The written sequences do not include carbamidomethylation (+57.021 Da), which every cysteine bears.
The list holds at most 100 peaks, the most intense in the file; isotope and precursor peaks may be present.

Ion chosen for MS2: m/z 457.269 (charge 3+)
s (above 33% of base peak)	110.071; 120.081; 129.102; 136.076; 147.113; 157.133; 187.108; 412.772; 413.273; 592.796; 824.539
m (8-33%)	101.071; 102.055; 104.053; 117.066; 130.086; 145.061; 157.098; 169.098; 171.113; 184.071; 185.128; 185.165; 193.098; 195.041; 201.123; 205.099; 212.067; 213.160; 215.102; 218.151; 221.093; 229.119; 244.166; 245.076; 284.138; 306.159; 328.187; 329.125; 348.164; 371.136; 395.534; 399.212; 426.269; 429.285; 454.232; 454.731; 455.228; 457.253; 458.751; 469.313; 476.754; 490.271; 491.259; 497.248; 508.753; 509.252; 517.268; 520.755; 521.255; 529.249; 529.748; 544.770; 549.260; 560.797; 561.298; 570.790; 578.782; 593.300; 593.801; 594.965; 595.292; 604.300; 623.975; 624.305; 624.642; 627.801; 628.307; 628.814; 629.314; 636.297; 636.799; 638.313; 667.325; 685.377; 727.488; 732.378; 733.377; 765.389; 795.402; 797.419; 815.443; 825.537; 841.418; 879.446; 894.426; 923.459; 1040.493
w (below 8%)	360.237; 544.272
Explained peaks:
ion	m/z
immonium F	120.081
y1-H2O	129.102
y1-NH3	130.086
y1	147.113
b2-NH3	212.067
y8^2+	412.772
y8^2+ M+1	413.273
y4	429.285
y9^2+	469.313
b5-NH3	529.249
y7	727.488
b8-H2O	795.402
y8	824.539
y8 M+1	825.537
Candidates:
- NNGFIPGIKPGKK, probability 90%
Intensity explained: 29%
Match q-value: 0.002

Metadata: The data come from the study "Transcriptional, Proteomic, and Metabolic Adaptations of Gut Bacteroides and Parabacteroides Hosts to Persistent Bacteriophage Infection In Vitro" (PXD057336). The proteins were cleaved with trypsin. Instrument and fragmentation method: Orbitrap Exploris 480, HCD.